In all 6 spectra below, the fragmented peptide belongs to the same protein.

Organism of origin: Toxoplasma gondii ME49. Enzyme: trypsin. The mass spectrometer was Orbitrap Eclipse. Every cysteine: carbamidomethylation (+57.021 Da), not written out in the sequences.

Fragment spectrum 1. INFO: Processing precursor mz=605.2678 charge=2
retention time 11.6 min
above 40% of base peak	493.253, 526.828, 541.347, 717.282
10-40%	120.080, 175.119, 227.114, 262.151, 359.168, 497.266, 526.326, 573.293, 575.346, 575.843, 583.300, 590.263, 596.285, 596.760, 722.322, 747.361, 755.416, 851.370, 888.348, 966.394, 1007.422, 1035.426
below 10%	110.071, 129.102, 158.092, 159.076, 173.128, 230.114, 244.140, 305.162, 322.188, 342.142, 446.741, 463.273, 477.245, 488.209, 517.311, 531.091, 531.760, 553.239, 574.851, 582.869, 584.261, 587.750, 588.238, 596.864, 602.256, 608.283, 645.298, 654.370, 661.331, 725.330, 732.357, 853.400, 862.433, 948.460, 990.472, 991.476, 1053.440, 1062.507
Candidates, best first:
  SRDENDGNFR [0.99]
Peaks accounted for: y1 = 175.119, y2 = 322.188, y4 = 493.253, y5 = 608.283, y6 = 722.322, y7 = 851.370, y8 = 966.394, b2 = 244.140, b3 = 359.168, b4 = 488.209, b5 = 602.256, b6 = 717.282, b8 = 888.348, b9 = 1035.426, y1-17 = 158.092, y2-17 = 305.162, y5-18 = 590.263, y9-17^2+ = 553.239, b2-17 = 227.114, b3-17 = 342.142, a9 = 1007.422, precursor-17^2+ = 596.760, imm. F = 120.080

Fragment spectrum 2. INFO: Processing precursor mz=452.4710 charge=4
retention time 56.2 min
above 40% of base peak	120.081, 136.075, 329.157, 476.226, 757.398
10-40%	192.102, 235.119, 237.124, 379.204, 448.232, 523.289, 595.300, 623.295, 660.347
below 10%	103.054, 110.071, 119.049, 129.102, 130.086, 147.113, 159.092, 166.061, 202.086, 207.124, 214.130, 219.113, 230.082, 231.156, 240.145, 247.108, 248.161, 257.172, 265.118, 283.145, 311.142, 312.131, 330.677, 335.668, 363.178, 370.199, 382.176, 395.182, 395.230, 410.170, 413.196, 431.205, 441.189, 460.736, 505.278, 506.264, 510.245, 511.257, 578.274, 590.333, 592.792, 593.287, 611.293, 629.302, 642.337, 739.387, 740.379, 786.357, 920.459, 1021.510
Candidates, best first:
  RGDFFYTYPHQFTK [0.99]
Peaks accounted for: y1 = 147.113, y2 = 248.161, y3 = 395.230, y4 = 523.289, y5 = 660.347, y5^2+ = 330.677, y6 = 757.398, y6^2+ = 379.204, y7 = 920.459, y7^2+ = 460.736, y8 = 1021.510, y8^2+ = 511.257, y9^2+ = 592.792, b2 = 214.130, b3 = 329.157, b4 = 476.226, b5 = 623.295, b6 = 786.357, y1-18 = 129.102, y1-17 = 130.086, y4-18 = 505.278, y4-17 = 506.264, y5-18 = 642.337, y6-18 = 739.387, y6-17 = 740.379, y6-18^2+ = 370.199, b3-17 = 312.131, a4 = 448.232, a5 = 595.300, internal PH-28 = 207.124, internal PH = 235.119, internal YT-28 = 237.124, internal YT-18 = 247.108, internal YT = 265.118, internal FY-28 = 283.145, internal FY = 311.142, internal PHQ = 363.178, internal DFF = 410.170, internal HQF = 413.196, internal PHQF = 510.245, internal PHQFT = 611.293, imm. H = 110.071, imm. F = 120.081, imm. Y = 136.075

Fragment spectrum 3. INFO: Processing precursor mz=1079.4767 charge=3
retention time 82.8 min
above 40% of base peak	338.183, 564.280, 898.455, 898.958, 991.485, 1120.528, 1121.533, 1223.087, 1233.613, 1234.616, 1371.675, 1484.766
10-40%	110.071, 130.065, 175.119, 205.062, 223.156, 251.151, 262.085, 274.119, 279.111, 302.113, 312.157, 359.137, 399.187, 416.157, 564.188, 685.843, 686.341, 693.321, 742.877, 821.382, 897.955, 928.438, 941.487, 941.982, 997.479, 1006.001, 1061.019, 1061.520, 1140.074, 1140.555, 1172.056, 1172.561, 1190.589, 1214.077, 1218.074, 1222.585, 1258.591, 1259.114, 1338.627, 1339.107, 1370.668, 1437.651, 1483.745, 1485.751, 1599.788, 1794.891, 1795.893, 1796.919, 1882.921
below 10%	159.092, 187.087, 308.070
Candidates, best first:
  DWGGM(+15.99)CATGM(+15.99)QQSPVDLHIEGLQEPEYR [0.99]
Peaks accounted for: y1 = 175.119, y2 = 338.183, y4 = 564.280, y5 = 693.321, y6 = 821.382, y8 = 991.485, y9 = 1120.528, y10 = 1233.613, y11 = 1370.668, y11^2+ = 685.843, y12 = 1483.745, y15 = 1794.891, y15^2+ = 897.955, b2 = 302.113, b3 = 359.137, b4 = 416.157, y18-17^2+ = 1061.019, a2 = 274.119, internal GGM(+15.99) = 262.085, internal PVD = 312.157, internal SPVD = 399.187, imm. H = 110.071, imm. W = 159.092, y11^2+ M+1 = 686.341, y15^2+ M+1 = 898.455, y15^2+ M+2 = 898.958, y18-17^2+ M+1 = 1061.520, y9 M+1 = 1121.533, y10 M+1 = 1234.616, y11 M+1 = 1371.675, y15 M+1 = 1795.893

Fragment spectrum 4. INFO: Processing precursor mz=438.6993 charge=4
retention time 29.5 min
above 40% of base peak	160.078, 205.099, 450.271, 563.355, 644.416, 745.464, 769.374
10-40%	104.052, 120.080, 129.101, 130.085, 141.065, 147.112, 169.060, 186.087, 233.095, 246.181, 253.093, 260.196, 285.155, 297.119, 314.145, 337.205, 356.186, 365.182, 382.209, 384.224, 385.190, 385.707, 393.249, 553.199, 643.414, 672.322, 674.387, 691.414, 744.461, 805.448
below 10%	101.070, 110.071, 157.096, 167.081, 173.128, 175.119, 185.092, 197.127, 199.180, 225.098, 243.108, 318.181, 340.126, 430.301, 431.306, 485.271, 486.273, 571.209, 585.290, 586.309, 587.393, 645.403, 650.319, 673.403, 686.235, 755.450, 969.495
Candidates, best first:
  DHSSGSDPSLPSSHWR [0.99]
Peaks accounted for: y1 = 175.119, y4 = 585.290, y5 = 672.322, y6 = 769.374, y6^2+ = 385.190, y8 = 969.495, y9^3+ = 356.186, b2 = 253.093, b3 = 340.126, b6 = 571.209, b7 = 686.235, b6-18 = 553.199, a2 = 225.098, imm. H = 110.071

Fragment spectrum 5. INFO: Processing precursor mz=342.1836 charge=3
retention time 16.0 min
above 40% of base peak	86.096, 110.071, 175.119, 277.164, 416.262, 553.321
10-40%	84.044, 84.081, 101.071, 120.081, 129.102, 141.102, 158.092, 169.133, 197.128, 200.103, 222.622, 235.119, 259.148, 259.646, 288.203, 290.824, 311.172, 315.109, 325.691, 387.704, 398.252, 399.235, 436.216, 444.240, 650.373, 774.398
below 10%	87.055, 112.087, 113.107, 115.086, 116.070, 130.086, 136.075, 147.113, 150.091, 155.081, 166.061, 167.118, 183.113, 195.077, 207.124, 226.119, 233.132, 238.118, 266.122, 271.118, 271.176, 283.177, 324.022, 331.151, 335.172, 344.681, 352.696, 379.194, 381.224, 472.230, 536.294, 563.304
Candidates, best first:
  M(+15.99)LNPHQLR [0.99]
Peaks accounted for: y1 = 175.119, y2 = 288.203, y3 = 416.262, y4 = 553.321, y4^2+ = 277.164, y5 = 650.373, y5^2+ = 325.691, y1-17 = 158.092, y2-17 = 271.176, y3-18 = 398.252, y3-17 = 399.235, y4-17 = 536.294, b2-64 = 197.128, b3-64 = 311.172, a2 = 233.132, internal PH-28 = 207.124, internal PH = 235.119, imm. Q-17 = 84.044, imm. L/I = 86.096, imm. N = 87.055, imm. Q = 101.071, imm. H = 110.071, imm. R-17 = 112.087

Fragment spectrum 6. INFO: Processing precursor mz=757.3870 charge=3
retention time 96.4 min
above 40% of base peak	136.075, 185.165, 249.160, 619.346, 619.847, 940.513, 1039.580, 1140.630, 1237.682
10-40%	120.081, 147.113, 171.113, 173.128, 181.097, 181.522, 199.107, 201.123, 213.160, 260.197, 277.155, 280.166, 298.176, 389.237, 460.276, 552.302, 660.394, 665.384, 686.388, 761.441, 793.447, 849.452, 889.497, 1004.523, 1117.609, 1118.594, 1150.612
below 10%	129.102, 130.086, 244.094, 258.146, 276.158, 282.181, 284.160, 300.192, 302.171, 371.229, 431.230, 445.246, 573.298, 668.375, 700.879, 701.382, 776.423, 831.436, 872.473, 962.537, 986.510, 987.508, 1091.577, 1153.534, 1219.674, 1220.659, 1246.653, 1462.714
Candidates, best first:
  VISLTFM(+15.99)SEELDQTSLAELK [0.99]
Peaks accounted for: y1 = 147.113, y2 = 260.197, y3 = 389.237, y4 = 460.276, y6 = 660.394, y7 = 761.441, y8 = 889.497, y9 = 1004.523, y10 = 1117.609, y11 = 1246.653, y13 = 1462.714, b2 = 213.160, b3 = 300.192, b10 = 1153.534, y1-18 = 129.102, y1-17 = 130.086, y3-18 = 371.229, y8-17 = 872.473, y9-18 = 986.510, y9-17 = 987.508, b3-18 = 282.181, a2 = 185.165, internal SLT-18 = 284.160, internal SLT = 302.171, imm. F = 120.081
Probably co-isolated: IYPTVFQLYLEK (2+, m/z 757.42): b2 = 277.155, y4 = 552.302, y5 = 665.384, y6 = 793.447, b7 = 849.452, y7 = 940.513, b8 = 962.537, y8 = 1039.580, y9 = 1140.630, y10 = 1237.682

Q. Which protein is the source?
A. Alpha-carbonic anhydrase domain-containing protein (TGME49_297070, S8FBC4).

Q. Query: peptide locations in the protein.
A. DWGGMCATGMQQSPVDLHIEGLQEPEYR (129-156), RGDFFYTYPHQFTK (180-193), DHSSGSDPSLPSSHWR (299-314), VISLTFMSEELDQTSLAELK (315-334), MLNPHQLR (421-428), SRDENDGNFR (429-438).

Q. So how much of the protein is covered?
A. Coverage by residue: 96 of 519 (18%).